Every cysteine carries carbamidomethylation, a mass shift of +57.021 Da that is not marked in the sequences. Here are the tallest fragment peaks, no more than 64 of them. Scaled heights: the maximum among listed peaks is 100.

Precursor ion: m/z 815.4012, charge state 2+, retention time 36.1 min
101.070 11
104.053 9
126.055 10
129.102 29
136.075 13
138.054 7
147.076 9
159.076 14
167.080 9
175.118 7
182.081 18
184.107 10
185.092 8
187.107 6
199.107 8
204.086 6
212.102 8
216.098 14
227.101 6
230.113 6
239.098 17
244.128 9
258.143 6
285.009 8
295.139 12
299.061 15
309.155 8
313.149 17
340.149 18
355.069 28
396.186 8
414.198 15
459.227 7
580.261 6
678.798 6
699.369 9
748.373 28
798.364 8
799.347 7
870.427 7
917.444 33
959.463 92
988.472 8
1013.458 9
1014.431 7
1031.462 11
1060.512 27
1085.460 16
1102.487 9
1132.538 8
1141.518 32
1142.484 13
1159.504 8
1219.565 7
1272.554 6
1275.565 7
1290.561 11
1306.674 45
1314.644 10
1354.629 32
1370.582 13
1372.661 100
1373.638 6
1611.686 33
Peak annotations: 175.118 = y1 | 748.373 = y6 | 959.463 = y8 | 1060.512 = y9 | 1372.661 = y12 | 159.076 = b2 | 258.143 = b3 | 1354.629 = y12-H2O | 295.139 = internal-PSQ-H2O | 309.155 = internal-PNP | 313.149 = internal-PSQ | 414.198 = internal-PSQT | 101.070 = immonium Q | 136.075 = immonium Y
Putative peptide: TGVPSQTPNPYANQR
P(correct): 0.90
Modifications: none; Theoretical neutral mass: 1628.7907 Da; Mass error: -1.7 ppm; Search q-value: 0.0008; Protein match: Mucin-13 (Muc13, P19467); Residues: 552-566; Order taken from the database: T1-G2, P4-Q6, P8-N9, P10-Q14

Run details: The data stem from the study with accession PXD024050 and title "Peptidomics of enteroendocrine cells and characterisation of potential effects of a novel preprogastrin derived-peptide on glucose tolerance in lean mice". The sample was sourced from Mus musculus. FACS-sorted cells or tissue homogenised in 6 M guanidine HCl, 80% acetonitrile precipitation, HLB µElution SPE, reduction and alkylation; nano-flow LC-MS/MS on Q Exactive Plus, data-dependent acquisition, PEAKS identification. The analysis was done without digesting the sample with a protease.